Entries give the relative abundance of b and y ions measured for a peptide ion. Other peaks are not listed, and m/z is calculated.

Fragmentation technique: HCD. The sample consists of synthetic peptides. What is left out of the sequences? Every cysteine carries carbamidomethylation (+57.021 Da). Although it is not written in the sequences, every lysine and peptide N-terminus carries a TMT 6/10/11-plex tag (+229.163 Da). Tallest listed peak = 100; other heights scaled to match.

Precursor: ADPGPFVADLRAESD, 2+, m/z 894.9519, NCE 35
1. 221.077/2 = y2
2. 301.207/14 = b1
3. 416.234/100 = b2
4. 513.287/1 = b3
5. 570.308/7 = b4
6. 577.258/2 = y5
7. 684.877/4 = b11^2+
8. 690.342/51 = y6
9. 784.917/3 = b13^2+
10. 805.369/2 = y7
11. 814.430/7 = b6
12. 828.433/2 = b14^2+
13. 876.406/3 = y8
14. 913.498/4 = b7
15. 975.474/2 = y9
16. 984.535/2 = b8
17. 1099.562/13 = b9
18. 1212.646/1 = b10
19. 1219.595/2 = y11
20. 1276.617/2 = y12
21. 1373.670/40 = y13
22. 1488.697/1 = y14

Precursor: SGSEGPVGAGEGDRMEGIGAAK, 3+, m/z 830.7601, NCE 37
1. 317.202/38 = b1
2. 374.224/19 = b2
3. 376.276/67 = y1
4. 447.313/46 = y2
5. 461.256/33 = b3
6. 518.350/23 = y3
7. 575.371/93 = y4
8. 581.334/100 = y9^2+
9. 590.298/88 = b4
10. 638.848/3 = y10^2+
11. 647.320/65 = b5
12. 667.358/53 = y11^2+
13. 688.456/15 = y5
14. 731.880/3 = y12^2+
15. 743.360/20 = b14^2+
16. 744.373/21 = b6
17. 745.477/70 = y6
18. 760.390/15 = y13^2+
19. 795.909/11 = y14^2+
20. 824.420/24 = y15^2+
21. 843.441/49 = b7
22. 873.402/28 = b16^2+
23. 874.520/14 = y7
24. 900.462/32 = b8
25. 901.912/5 = b17^2+
26. 922.480/20 = y17^2+
27. 950.991/60 = y18^2+
28. 971.500/33 = b9
29. 986.965/8 = b19^2+
30. 1005.560/32 = y8
31. 1015.512/11 = y19^2+
32. 1022.484/10 = b20^2+
33. 1028.521/11 = b10
34. 1058.002/9 = b21^2+
35. 1059.028/19 = y20^2+
36. 1087.539/20 = y21^2+
37. 1157.564/31 = b11
38. 1161.661/11 = y9
39. 1329.612/29 = b13
40. 1519.774/4 = y13
41. 1647.832/4 = y15

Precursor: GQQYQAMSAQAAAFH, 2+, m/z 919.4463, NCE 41
1. 156.077/100 = y1
2. 287.192/8 = b1
3. 303.145/16 = y2
4. 358.180/2 = y7^2+
5. 374.182/3 = y3
6. 415.250/16 = b2
7. 445.219/3 = y4
8. 543.309/34 = b3
9. 706.372/16 = b4
10. 834.431/21 = b5
11. 905.468/16 = b6
12. 1036.508/4 = b7
13. 1123.540/3 = b8
14. 1194.578/2 = b9